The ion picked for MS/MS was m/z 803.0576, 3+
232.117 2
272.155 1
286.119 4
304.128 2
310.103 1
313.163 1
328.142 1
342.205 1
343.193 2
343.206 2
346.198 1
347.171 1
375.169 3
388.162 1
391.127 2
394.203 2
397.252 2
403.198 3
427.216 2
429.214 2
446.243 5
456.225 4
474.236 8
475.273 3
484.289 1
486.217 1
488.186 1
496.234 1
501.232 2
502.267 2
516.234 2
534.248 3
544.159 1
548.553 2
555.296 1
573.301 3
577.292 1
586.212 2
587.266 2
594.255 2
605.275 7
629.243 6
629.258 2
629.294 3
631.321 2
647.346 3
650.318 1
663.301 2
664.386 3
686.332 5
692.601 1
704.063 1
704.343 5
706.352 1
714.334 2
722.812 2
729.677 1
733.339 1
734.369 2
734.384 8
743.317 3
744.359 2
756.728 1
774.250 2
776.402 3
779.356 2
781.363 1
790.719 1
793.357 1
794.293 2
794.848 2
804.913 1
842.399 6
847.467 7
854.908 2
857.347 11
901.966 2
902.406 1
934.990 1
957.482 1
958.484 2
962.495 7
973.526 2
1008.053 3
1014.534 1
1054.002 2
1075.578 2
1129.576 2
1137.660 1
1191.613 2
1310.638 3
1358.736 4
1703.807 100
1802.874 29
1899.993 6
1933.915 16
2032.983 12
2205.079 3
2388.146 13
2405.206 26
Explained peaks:
y_15 1703.807
y_16 1802.874
y_17 1933.915
y_18 2032.983
y_6 734.384
b_5 474.236
y_8 962.495
y_7 847.467
b_6 605.275
int PTEDAD 629.243
b_7 704.343
a_5 446.243
b_7-H2O 686.332
b_5-H2O 456.225
b_3-H2O 286.119
int TAVM 403.198
b_4 375.169
y_20 2205.079
y_5 647.346
int VPTE 427.216
y_9 1075.578
b_3 304.128
y_13-H2O(2+) 744.359
y_11(2+) 631.321
int MVPT 429.214
b_6-H2O 587.266
y_3 397.252
int YSH 388.162
a_4 347.171
y_4 484.289
Ranking:
1. MATAVMVPTEDADLDLSYSHLK: near certain, 99%
Modified residues: none | Elemental formula: C104H167N25O36S2 | Calculated monoisotopic mass: 2406.1447 Da | Precursor mass error: +2.6 ppm | Intensity explained: 59% | Residues whose order the peaks leave open: M1-A2, P8-D11, A12-D13, H20-K22

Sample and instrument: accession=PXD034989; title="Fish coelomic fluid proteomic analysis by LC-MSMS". Protease used: trypsin. The measurements were made on timsTOF Pro.